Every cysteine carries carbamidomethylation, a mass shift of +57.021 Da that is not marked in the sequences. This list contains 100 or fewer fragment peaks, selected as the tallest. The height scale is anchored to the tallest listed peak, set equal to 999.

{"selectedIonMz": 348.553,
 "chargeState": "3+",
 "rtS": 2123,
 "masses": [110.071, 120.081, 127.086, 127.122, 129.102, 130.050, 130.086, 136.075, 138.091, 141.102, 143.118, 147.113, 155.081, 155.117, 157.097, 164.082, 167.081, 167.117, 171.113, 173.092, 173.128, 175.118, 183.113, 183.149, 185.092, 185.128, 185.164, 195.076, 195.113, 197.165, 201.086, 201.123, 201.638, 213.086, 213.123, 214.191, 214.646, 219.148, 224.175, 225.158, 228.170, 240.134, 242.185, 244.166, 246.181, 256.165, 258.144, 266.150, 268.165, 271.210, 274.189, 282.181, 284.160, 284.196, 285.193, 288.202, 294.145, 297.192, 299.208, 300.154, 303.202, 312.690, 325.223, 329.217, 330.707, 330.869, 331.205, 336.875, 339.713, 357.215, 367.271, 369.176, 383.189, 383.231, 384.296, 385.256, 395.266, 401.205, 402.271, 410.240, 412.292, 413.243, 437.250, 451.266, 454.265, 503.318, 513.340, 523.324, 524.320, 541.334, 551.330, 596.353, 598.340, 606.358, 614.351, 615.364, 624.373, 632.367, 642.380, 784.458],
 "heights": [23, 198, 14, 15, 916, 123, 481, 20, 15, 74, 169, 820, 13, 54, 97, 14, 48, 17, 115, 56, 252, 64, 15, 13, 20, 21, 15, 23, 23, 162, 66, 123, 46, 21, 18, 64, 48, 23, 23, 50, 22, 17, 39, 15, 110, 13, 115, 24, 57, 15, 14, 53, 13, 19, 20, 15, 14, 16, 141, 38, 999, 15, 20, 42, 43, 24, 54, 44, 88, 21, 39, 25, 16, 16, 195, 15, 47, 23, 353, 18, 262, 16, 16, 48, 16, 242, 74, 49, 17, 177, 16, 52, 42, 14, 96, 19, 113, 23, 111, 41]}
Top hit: KIGLETVGVK (secure, 99%)
Elemental formula: C47H86N12O14; Bonds covered: 8 of 9; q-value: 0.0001; From protein: Thioredoxin reductase 1, cytoplasmic (TXNRD1, Q16881); Organism: Homo sapiens; Precursor neutral mass: 1042.637 Da; Order not shown by the fragments: K1-I2
Peak annotations:
129.10  y1-H2O
130.09  y1-NH3
141.10  b3-H2O++
143.12  int IG-CO
147.11  y1
157.10  int VG
171.11  int IG
173.13  int TV-CO
183.11  int TV-H2O
201.12  int TV
201.64  y4++
214.19  a2
224.18  b2-H2O
225.16  b2-NH3
228.17  y2-H2O
240.13  int TVG-H2O
242.19  b2
246.18  y2
256.17  int VGV
258.14  int TVG
271.21  a3
282.18  b3-NH3
284.20  int IGL
285.19  y3-H2O
299.21  b3
300.15  int GLE
303.20  y3
312.69  b6-H2O++
357.22  int TVGV
384.30  a4
395.27  b4-NH3
401.21  int GLET
402.27  y4
412.29  b4
503.32  y5
513.34  a5
523.32  b5-H2O
541.33  b5
614.35  y6-H2O
624.37  b6-H2O
632.37  y6
642.38  b6
784.46  y8-H2O

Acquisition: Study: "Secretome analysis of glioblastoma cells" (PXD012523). Taxon: Homo sapiens. Experimental condition: strain: LN308 glioblastoma cell line; material: conditioned medium (secretome); medium: serum-free DMEM; extract: ethanol-precipitated proteins, tryptic digest. Protease used: trypsin. Mass spectrometer Q Exactive, fragmentation HCD.